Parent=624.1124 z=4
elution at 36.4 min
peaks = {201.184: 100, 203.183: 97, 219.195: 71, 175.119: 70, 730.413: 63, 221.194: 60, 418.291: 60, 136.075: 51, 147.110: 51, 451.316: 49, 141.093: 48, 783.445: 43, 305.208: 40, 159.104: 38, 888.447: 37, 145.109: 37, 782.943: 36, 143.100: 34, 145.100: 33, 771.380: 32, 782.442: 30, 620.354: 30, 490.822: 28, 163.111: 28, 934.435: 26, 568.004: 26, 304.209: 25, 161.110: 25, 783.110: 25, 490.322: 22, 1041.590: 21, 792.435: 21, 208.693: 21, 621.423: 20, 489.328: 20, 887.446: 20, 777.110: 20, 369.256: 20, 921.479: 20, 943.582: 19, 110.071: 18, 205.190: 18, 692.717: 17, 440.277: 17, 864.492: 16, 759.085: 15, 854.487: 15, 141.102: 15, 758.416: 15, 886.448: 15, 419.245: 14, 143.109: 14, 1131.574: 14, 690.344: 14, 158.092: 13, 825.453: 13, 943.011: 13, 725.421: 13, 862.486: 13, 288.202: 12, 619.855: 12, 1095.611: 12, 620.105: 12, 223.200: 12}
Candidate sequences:
#1 (+304.21)-LASTDEVK(+304.21)AAYEK(+304.21)R (almost certain)
Calculated monoisotopic mass: 2492.4367 Da | Mass error: -6.5 ppm | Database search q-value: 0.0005 | Precursor neutral mass: 2492.420 Da
Fragment matches:
  136.08 immonium Y
  158.09 y1-NH3
  175.12 y1
  304.21 y2++
  305.21 cleaved tag
  418.29 b1
  489.33 b2
  568.00 y9+++
  619.86 p-NH3++++
  620.11 p-NH3++++ iso1
  620.35 p-NH3++++ iso2
  692.72 y13+++
  792.44 b5
  921.48 b6
  1041.59 y6

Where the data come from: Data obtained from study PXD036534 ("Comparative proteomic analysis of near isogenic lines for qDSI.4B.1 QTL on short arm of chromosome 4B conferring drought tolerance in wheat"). Derived from Triticum aestivum. Near-isogenic wheat lines differing at the drought tolerance QTL qDSI.4B.1 on chromosome 4BS (tolerant versus susceptible isolines) were grown under well-watered or drought stress conditions, and flag leaves were sampled 7 days after anthesis. Leaf proteomes were compared by iTRAQ 8-plex labelling to find proteins behind the tolerance, with three biological replicates. Flag leaf protein extracted in SDS buffer, chloroform/methanol precipitated, trypsin digested, reduced/alkylated (TCEP/MMTS), iTRAQ 8-plex labelled and pooled; high-pH C18 fractionation into 12 fractions; nanoLC C18 on Q Exactive HF, data-dependent MS/MS. The sample: strain: near-isogenic line pair qDSI.4B.1-8; material: flag leaf; time: 7 days after anthesis; fraction: 8. The enzyme used for digestion was trypsin. MS used: Q Exactive HF.